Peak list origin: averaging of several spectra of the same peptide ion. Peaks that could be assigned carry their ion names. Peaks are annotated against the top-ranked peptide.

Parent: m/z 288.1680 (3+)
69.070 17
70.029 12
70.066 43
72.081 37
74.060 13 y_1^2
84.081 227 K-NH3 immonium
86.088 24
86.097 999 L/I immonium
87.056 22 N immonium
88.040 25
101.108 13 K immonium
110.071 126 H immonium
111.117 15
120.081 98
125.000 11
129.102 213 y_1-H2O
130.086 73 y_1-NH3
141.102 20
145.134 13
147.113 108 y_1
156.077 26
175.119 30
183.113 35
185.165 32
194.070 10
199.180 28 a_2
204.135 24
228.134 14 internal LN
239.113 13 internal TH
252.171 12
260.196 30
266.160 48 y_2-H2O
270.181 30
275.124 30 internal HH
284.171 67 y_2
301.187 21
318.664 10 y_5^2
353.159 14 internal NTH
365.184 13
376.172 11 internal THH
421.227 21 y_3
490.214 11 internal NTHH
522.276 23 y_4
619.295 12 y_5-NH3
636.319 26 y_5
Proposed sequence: LLNTHHK
Posterior probability: 0.99
Share of listed intensity explained: 79% | Backbone bonds with an ion: 5 of 6 | Source protein: Stromal cell-derived factor 2-like protein 1 (Sdf2l1, Q9ESP1) | Position in protein: 44-50 | Organism: Mus musculus

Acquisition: Taxonomy: Mus musculus. Dissociation method: HCD.